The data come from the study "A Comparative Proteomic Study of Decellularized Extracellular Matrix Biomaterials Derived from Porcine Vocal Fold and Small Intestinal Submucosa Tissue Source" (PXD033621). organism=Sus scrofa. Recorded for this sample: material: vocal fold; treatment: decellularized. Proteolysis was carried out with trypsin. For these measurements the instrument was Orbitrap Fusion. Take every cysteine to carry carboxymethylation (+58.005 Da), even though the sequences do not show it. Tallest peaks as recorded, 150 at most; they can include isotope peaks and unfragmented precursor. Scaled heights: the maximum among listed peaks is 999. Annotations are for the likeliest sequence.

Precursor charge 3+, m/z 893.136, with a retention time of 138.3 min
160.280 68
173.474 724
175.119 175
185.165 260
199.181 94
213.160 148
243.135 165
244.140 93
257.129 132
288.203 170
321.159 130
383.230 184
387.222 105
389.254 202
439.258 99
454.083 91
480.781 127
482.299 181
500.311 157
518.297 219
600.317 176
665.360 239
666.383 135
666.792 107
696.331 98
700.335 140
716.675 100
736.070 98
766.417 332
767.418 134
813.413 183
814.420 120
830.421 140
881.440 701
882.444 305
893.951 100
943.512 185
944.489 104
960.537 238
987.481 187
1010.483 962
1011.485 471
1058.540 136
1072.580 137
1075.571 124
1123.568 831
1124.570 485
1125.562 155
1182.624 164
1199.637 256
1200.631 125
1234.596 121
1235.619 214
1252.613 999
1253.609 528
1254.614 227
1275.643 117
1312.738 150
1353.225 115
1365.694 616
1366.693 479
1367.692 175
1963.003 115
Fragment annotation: 175.119 [y1], 185.165 [a2], 213.160 [b2], 243.135 [int. IE], 288.203 [y2], 383.230 [b4-H2O], 389.254 [y3], 482.299 [b5-H2O], 500.311 [b5], 518.297 [y4], 665.360 [y5], 766.417 [y6], 767.418 [y6 iso1], 813.413 [b8-NH3], 814.420 [b8-NH3 iso1], 830.421 [b8], 881.440 [y7], 882.444 [y7 iso1], 943.512 [b9], 1010.483 [y8], 1011.485 [y8 iso1], 1123.568 [y9], 1124.570 [y9 iso1], 1199.637 [b11], 1200.631 [b11 iso1], 1234.596 [y10-H2O], 1252.613 [y10], 1253.609 [y10 iso1], 1254.614 [y10 iso2], 1365.694 [y11], 1366.693 [y11 iso1], 1367.692 [y11 iso2], 1963.003 [y16]
Hits:
* VISTVTNN(+0.98)IQQIIEIEDTFETLR	likely
* VISTVTN(+0.98)NIQQIIEIEDTFETLR	long shot
Too few site-determining ions to place the modification firmly.
Observed mass: 2676.386 Da